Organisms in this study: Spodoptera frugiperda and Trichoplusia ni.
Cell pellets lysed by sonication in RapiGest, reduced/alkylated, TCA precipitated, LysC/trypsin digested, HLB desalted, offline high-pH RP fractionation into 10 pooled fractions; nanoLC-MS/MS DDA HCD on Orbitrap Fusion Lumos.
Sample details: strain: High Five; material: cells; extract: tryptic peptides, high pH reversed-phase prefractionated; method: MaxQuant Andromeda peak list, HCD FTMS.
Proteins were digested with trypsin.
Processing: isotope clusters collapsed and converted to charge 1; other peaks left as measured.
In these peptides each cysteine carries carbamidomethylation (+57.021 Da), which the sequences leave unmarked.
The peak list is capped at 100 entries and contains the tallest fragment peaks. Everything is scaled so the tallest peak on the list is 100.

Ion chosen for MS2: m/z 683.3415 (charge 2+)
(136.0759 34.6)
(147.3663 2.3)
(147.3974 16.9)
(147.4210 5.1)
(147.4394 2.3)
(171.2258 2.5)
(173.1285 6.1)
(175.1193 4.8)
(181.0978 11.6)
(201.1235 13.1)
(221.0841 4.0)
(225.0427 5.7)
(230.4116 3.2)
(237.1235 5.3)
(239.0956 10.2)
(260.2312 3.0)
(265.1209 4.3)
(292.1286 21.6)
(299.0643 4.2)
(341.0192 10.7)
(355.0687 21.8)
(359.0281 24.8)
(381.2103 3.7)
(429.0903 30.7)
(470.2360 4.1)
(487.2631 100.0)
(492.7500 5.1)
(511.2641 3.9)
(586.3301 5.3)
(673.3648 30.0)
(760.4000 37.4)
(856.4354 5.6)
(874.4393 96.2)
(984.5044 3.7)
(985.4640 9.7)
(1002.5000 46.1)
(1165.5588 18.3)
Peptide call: VTYQNSSVPSQR (prob. 99%)
Mods: none
Error: +0.0 ppm
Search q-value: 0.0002
Protein's organism: Trichoplusia ni
Residues whose order the peaks leave open: V1-T2, P9-Q11
Ion assignments:
136.08 imm(Y)
173.13 a2
175.12 y1
201.12 b2
237.12 internal TY-CO
265.12 internal TY
292.13 internal YQ
470.24 y4-NH3
487.26 y4
492.75 y9-H2O++
586.33 y5
673.36 y6
760.40 y7
856.44 y8-H2O
874.44 y8
985.46 y9-NH3
1002.50 y9
1165.56 y10